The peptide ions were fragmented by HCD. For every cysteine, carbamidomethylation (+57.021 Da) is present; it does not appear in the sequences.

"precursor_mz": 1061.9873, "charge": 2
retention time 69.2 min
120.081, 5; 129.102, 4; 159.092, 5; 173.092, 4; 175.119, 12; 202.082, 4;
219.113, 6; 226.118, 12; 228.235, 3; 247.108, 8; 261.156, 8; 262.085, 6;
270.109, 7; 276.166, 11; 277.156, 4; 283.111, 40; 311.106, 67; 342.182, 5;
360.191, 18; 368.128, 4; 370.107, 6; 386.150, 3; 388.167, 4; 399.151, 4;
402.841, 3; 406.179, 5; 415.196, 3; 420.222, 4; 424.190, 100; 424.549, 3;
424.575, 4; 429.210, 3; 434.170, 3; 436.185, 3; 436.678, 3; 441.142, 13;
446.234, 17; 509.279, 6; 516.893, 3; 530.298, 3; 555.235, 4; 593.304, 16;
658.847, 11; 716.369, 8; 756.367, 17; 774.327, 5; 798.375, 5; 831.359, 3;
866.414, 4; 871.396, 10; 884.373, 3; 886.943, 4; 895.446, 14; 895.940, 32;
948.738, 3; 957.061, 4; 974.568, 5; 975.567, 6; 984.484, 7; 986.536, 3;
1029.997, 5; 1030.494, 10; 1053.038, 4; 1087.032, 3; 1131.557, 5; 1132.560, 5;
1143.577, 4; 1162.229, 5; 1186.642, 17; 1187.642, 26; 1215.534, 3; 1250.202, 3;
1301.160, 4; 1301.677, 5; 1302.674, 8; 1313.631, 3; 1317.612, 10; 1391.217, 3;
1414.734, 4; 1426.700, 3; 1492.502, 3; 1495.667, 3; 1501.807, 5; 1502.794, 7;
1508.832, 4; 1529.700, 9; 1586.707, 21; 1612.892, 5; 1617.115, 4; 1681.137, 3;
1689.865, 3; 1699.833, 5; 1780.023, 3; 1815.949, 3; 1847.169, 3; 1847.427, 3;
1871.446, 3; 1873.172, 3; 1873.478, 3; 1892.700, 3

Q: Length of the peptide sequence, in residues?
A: Its length is 18 residues.

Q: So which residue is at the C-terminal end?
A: K, that is, lysine.

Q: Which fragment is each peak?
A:
- y2, 261.156
- y4, 446.234
- y5, 593.304
- y6, 756.367
- y7, 871.396
- y8, 984.484
- y9, 1131.557
- y11, 1317.612
- y13, 1529.700
- y14, 1586.707
- b2, 311.106
- b3, 424.190
- y1-H2O, 129.102
- y4-NH3, 429.210
- b2-CH4SO, 247.108
- b3-CH4SO, 360.191
- b3-H2O, 406.179
- b5-CH4SO, 530.298
- a2, 283.111
- parent-CH4SO^2, 1029.997
- internal GPD, 270.109
- internal YL, 277.156
- internal PDGE, 399.151
- F immonium, 120.081
- parent-CH4SO^2+i, 1030.494
- y9+i, 1132.560

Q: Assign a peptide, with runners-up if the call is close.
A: M[Oxidation]YLIGPDGEFLDYFGQNK (90%)